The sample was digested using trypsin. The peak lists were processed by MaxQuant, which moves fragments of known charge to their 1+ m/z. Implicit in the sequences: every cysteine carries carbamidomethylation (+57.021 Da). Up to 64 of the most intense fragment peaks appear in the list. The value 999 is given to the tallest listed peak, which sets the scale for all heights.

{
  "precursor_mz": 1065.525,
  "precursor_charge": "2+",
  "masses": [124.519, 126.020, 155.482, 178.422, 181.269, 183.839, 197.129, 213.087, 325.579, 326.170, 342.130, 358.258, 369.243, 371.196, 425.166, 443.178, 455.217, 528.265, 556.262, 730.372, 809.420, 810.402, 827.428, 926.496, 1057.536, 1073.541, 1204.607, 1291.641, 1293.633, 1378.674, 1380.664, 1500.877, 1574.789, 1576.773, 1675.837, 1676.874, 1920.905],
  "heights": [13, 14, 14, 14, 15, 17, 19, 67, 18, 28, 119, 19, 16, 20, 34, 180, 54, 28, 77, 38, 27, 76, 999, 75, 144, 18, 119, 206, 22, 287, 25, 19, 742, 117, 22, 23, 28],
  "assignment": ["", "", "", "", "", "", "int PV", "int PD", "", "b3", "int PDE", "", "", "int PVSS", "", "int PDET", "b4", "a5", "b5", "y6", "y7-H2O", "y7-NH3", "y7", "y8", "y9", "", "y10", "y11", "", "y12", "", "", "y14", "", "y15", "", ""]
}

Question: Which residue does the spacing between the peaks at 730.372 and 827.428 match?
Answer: That is a gap of 97.056, so it matches proline (P) (residue mass 97.053).

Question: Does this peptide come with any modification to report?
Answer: No, none.

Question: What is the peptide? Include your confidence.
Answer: IPDETPVSSFMVPPETVER (confidence 99%)

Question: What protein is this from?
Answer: Endonuclease (LOC113494237, A0A7E5VJA9, Trichoplusia ni), residues 268 to 286.

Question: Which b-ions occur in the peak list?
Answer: b3, b4 and b5.

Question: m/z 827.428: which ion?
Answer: That's y7 at m/z 827.428, in other words the last 7 residues (PPETVER), charge 1+.